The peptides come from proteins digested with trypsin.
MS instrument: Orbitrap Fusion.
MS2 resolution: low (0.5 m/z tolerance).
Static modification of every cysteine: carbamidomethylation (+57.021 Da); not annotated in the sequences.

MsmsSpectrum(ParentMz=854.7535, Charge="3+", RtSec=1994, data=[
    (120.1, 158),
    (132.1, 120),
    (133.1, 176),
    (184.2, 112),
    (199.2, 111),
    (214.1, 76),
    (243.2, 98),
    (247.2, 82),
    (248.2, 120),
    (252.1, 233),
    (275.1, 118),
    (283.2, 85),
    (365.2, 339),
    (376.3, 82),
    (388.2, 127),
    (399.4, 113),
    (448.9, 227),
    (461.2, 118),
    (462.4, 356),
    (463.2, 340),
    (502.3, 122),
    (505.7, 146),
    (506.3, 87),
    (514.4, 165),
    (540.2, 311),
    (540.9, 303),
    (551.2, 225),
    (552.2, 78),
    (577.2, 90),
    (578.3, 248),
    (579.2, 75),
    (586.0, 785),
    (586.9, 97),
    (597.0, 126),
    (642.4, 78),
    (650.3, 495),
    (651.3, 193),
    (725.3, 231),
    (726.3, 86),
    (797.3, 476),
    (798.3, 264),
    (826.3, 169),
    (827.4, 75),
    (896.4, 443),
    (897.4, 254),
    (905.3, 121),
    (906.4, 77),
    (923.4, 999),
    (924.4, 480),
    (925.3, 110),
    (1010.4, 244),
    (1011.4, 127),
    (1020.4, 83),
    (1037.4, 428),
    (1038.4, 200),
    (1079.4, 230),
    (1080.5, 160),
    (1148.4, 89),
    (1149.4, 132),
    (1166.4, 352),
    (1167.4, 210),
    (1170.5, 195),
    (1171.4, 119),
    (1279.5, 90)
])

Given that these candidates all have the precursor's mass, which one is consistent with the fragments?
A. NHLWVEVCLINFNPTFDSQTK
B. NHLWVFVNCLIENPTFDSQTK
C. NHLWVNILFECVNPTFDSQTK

Choose B, NHLWVFVNCLIENPTFDSQTK.

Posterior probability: 99%
Peak annotations:
- 120.1: immonium F
- 248.2: y2
- 252.1: b2
- 365.2: b3
- 376.3: y3
- 399.4: b6^2
- 448.9: b7^2
- 462.4: y8^2
- 505.7: b8^2
- 551.2: b4
- 552.2: b4 iso1
- 578.3: y5
- 579.2: y5 iso1
- 586.0: b9^2
- 642.4: b10^2
- 650.3: b5
- 651.3: b5 iso1
- 725.3: y6
- 726.3: y6 iso1
- 797.3: b6
- 798.3: b6 iso1
- 826.3: y7
- 827.4: y7 iso1
- 896.4: b7
- 897.4: b7 iso1
- 905.3: y8-H2O
- 923.4: y8
- 924.4: y8 iso1
- 1010.4: b8
- 1011.4: b8 iso1
- 1020.4: y9-NH3
- 1037.4: y9
- 1038.4: y9 iso1
- 1148.4: y10-H2O
- 1166.4: y10
- 1167.4: y10 iso1
- 1170.5: b9
- 1171.4: b9 iso1
- 1279.5: y11